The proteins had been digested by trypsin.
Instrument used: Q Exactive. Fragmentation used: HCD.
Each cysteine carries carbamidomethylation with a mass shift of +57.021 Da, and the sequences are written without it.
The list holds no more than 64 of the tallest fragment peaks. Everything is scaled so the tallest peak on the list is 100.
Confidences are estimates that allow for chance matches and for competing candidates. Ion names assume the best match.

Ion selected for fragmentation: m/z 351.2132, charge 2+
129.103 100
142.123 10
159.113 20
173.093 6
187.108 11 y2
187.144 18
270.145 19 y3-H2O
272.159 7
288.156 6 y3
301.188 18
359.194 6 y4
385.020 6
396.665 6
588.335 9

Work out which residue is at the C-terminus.
Alanine, i.e. A.

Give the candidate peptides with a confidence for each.
KTLATPA
Est. probability: 0.98

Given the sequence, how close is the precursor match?
The calculated m/z comes out at 351.2132, for an error of -0.1 ppm.

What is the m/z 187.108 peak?
The peak at m/z 187.108 is y2: the last 2 residues (PA), charge 1+.